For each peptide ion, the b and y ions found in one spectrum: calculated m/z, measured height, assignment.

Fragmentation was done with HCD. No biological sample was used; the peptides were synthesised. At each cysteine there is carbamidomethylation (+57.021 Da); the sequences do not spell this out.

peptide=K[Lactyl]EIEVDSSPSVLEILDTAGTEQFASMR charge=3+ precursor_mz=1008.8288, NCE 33
175.119|24 "y1"
306.159|7 "y2"
330.166|35 "b2"
393.191|19 "y3"
443.250|27 "b3"
464.229|14 "y4"
572.293|19 "b4"
611.297|12 "y5"
622.306|4 "b11^2+"
671.361|14 "b5"
739.356|19 "y6"
786.388|11 "b6"
868.398|18 "y7"
873.420|7 "b7"
960.452|20 "b8"
969.446|22 "y8"
1026.467|100 "y9"
1097.504|36 "y10"
1144.537|7 "b10"
1198.552|29 "y11"
1243.605|10 "b11"
1313.579|53 "y12"
1426.663|28 "y13"
1485.732|4 "b13"
1539.747|5 "y14"
1668.790|7 "y15"

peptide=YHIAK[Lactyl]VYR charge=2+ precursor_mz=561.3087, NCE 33
175.119|9 "y1"
301.130|75 "b2"
338.182|3 "y2"
414.214|16 "b3"
437.251|4 "y3"
479.777|32 "y7^2+"
485.251|1 "b4"
637.367|9 "y4"
685.367|2 "b5"
708.404|68 "y5"
784.435|1 "b6"
821.488|100 "y6"
958.547|4 "y7"

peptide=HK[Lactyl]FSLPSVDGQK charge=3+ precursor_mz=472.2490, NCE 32
138.089|1 "y2^2+"
147.113|100 "y1"
243.129|2 "b3^2+"
275.171|8 "y2"
286.645|4 "b4^2+"
317.164|1 "y6^2+"
332.193|17 "y3"
338.182|33 "b2"
365.690|29 "y7^2+"
435.229|4 "b7^2+"
447.220|11 "y4"
485.251|9 "b3"
546.288|6 "y5"
572.283|21 "b4"
633.320|18 "y6"
685.367|14 "b5"
730.373|26 "y7"

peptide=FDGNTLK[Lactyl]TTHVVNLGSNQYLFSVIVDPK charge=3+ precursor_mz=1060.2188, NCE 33
147.113|11 "y1"
244.166|100 "y2"
263.103|12 "b2"
320.124|5 "b3"
359.193|14 "y3"
434.167|5 "b4"
458.261|12 "y4"
535.215|5 "b5"
571.345|16 "y5"
594.288|3 "b10^2+"
643.822|1 "b11^2+"
648.299|4 "b6"
670.413|7 "y6"
750.378|1 "b13^2+"
757.445|19 "y7"
783.912|2 "y14^2+"
806.920|3 "b14^2+"
835.431|2 "b15^2+"
848.415|2 "b7"
878.947|1 "b16^2+"
904.514|29 "y8"
949.463|1 "b8"
999.998|3 "b18^2+"
1017.598|23 "y9"
1050.510|3 "b9"
1081.529|2 "b19^2+"
1180.661|21 "y10"
1187.569|7 "b10"
1266.179|2 "y22^2+"
1286.638|11 "b11"
1308.720|5 "y11"
1385.706|13 "b12"
1422.763|4 "y12"
1499.749|9 "b13"
1509.795|3 "y13"
1566.816|6 "y14"
1612.833|6 "b14"
1669.854|2 "b15"
1756.886|2 "b16"

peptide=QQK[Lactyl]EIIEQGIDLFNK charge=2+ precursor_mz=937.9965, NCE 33
147.113|68 "y1"
257.124|42 "b2"
261.156|89 "y2"
408.224|68 "y3"
457.241|17 "b3"
521.308|57 "y4"
586.283|24 "b4"
636.335|63 "y5"
699.367|26 "b5"
806.441|54 "y7"
934.499|21 "y8"
1063.542|100 "y9"
1176.626|93 "y10"
1289.710|59 "y11"
1418.753|34 "y12"
1618.869|20 "y13"

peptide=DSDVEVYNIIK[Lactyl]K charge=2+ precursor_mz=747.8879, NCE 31
147.113|30 "y1"
203.066|17 "b2"
318.093|100 "b3"
347.229|58 "y2"
417.162|29 "b4"
425.755|1 "y6^2+"
460.313|33 "y3"
475.289|1 "y7^2+"
546.204|29 "b5"
573.397|13 "y4"
645.273|7 "b6"
687.440|24 "y5"
690.374|1 "y11^2+"
808.336|2 "b7"
850.503|67 "y6"
922.379|1 "b8"
949.572|29 "y7"
1078.614|56 "y8"
1148.547|1 "b10"
1177.683|10 "y9"
1292.710|4 "y10"
1348.663|3 "b11"

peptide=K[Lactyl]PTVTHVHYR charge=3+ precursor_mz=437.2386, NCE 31
175.119|83 "y1"
200.116|4 "b3^2+"
238.124|14 "y3^2+"
287.658|11 "y4^2+"
298.176|14 "b2"
338.182|24 "y2"
356.188|18 "y5^2+"
368.703|17 "b6^2+"
399.224|8 "b3"
406.712|17 "y6^2+"
418.237|1 "b7^2+"
456.246|17 "y7^2+"
475.241|63 "y3"
486.767|1 "b8^2+"
498.292|8 "b4"
506.770|44 "y8^2+"
555.296|100 "y9^2+"
568.298|2 "b9^2+"
574.310|35 "y4"
711.369|27 "y5"
736.399|7 "b6"
812.416|29 "y6"
835.467|1 "b7"
911.485|15 "y7"
1012.532|9 "y8"